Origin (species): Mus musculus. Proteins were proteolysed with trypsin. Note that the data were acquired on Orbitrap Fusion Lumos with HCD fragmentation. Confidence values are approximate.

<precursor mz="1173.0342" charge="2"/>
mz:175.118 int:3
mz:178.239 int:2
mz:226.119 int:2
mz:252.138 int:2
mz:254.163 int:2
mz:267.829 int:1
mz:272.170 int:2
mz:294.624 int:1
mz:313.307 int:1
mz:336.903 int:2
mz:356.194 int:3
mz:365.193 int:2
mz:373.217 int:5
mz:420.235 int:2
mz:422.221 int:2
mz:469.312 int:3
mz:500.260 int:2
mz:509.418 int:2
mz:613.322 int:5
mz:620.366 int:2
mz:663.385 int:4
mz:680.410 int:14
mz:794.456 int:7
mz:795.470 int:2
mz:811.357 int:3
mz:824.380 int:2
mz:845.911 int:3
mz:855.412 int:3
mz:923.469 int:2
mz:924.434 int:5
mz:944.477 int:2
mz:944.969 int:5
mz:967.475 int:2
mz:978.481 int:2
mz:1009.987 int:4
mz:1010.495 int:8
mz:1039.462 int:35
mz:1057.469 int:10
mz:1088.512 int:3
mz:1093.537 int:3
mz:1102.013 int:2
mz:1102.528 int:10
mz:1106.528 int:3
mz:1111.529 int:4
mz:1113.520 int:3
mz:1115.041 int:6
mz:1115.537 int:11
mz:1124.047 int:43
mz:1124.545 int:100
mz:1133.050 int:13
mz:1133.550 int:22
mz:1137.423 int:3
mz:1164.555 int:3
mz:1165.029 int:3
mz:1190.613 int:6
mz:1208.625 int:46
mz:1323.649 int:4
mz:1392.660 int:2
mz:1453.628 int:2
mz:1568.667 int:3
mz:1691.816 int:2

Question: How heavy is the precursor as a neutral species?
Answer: Computed: 2344.054 Da. Method: (m/z − 1.00728) × 2.

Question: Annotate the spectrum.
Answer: y1 (175.118), y3 (373.217), y6 (680.410), y7 (794.456), y11 (1208.625), y12 (1323.649), b7 (855.412), b9 (1137.423), y3-NH3 (356.194), y6-NH3 (663.385), y11-H2O (1190.613), y13-H3PO4 (1392.660), y17-H3PO4^2 (944.477), y18-H3PO4^2 (1009.987), b8-H3PO4 (924.434), b9-H3PO4 (1039.462), b13-H3PO4 (1453.628), prec-H3PO4^2 (1124.047), int(PR) (254.163), y18-H3PO4^2+i (1010.495), prec-H3PO4^2+i (1124.545)

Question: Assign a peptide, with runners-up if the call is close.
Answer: VEMPRQNS(ph)DPTSENPPLPTR
Probability correct: 99%

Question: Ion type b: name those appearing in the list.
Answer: b7 and b9.